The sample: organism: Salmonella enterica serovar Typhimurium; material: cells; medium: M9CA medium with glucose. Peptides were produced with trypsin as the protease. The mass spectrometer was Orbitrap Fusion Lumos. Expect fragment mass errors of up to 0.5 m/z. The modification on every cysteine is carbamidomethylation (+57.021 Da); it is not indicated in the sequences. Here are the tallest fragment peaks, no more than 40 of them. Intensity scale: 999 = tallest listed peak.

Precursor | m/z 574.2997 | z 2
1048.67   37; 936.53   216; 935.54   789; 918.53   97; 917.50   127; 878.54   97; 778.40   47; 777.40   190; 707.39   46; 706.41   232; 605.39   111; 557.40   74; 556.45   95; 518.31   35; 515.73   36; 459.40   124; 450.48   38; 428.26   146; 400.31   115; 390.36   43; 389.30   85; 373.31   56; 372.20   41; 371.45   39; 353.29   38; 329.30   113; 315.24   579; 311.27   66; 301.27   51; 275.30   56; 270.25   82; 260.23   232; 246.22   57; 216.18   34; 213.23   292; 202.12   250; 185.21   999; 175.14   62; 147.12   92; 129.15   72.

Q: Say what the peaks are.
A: 129.15 is y1-18, 147.12 is y1, 185.21 is a2, 213.23 is b2, 270.25 is b3, 275.30 is y3, 353.29 is b4-18, 372.20 is y4-17, 389.30 is y4, 459.40 is y10-18^2, 518.31 is y5, 605.39 is y6, 706.41 is y7, 707.39 is y7 M+1, 777.40 is y8, 778.40 is y8 M+1, 878.54 is y9, 917.50 is y10-18, 935.54 is y10, 936.53 is y10 M+1, 1048.67 is y11

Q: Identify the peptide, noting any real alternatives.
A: VIGTATSENGAK - high, 99%

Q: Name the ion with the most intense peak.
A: m/z 185.21 is due to a2, that is, the first 2 residues (VI), charge 1+, minus CO.

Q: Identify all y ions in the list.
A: y1, y3, y4, y5, y6, y7, y8, y9, y10 and y11.

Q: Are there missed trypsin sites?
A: None were missed.